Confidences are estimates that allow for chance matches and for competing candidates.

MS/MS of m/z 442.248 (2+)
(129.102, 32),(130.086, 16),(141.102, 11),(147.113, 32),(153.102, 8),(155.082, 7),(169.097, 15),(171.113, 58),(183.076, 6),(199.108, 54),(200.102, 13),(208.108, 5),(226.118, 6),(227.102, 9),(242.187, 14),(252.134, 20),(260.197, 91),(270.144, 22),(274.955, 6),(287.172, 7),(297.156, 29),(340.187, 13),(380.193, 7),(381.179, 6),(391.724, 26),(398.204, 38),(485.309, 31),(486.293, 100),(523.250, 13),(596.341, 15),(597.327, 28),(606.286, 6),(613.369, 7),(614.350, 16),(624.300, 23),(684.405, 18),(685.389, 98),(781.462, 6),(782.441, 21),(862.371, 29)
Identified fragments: y1 (147.113), y2 (260.197), y4 (486.293), y5 (614.350), y6 (685.389), y7 (782.441), y7(2+) (391.724), b2 (199.108), b3 (270.144), b4 (398.204), b6 (624.300), y1-H2O (129.102), y1-NH3 (130.086), y2-H2O (242.187), y5-NH3 (597.327), b3-H2O (252.134), b4-H2O (380.193), b4-NH3 (381.179), b6-H2O (606.286), a2 (171.113), internal PA-CO (141.102), internal PA (169.097), internal AQ (200.102), internal QP (226.118), internal PQ[Deamidated] (227.102), internal PAQ (297.156), internal PQ[Deamidated]L (340.187), internal PAQPQ[Deamidated] (523.250)
Top hit: TPAQPQ[Deamidated]LK, 99%
Chemical formula: C39H66N10O13; Protein's organism: Homo sapiens; Stretches of unproven order: P5-Q6

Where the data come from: Derived from Homo sapiens. Proteolysis: trypsin. Spectra were acquired by HCD fragmentation.